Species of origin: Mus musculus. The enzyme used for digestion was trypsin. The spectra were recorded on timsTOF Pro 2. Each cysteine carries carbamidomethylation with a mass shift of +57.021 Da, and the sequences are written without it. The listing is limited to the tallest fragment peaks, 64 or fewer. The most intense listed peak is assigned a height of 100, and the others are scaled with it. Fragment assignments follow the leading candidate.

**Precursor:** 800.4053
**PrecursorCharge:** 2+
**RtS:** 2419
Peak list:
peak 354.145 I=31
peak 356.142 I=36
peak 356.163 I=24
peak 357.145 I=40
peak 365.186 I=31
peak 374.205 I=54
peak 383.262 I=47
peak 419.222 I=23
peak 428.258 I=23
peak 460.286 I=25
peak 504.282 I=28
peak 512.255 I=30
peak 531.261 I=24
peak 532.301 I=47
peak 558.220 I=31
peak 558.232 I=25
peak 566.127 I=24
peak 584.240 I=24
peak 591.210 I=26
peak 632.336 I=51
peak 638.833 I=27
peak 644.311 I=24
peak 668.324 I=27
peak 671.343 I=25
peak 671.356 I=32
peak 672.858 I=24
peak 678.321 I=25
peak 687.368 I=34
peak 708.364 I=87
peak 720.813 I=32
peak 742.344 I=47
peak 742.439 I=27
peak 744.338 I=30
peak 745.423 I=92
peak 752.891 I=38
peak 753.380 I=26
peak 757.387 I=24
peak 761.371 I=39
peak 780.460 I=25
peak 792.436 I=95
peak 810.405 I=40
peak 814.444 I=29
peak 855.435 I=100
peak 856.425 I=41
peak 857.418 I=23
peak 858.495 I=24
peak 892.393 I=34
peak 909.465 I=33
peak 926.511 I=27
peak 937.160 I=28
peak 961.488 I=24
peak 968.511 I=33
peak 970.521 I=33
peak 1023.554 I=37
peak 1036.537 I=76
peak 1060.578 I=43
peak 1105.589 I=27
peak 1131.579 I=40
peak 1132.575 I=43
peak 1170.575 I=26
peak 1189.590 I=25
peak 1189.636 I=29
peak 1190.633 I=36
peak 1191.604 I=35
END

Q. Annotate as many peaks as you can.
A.
365.186 y3 +M(+15.99)AK
512.255 y4 +F
742.344 y6 +TE
855.435 y7 +I
968.511 y8 +I
1131.579 y9 +Y
671.356 y11 2+ +PI
356.142 b3 +EEP
1132.575 y9 13C

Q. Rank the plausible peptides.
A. {"EEPIYIITEFM(+15.99)AK": "99%"}

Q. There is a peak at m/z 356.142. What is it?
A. m/z 356.142 is identified as b3, representing the first 3 residues (EEP), charge 1+.

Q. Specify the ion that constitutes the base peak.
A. What appears at m/z 855.435 is y7, namely the last 7 residues (ITEFMAK), charge 1+.

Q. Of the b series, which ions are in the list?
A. b3.

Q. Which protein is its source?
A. Tyrosine-protein kinase Lyn (Lyn, P25911), residues 312 to 324.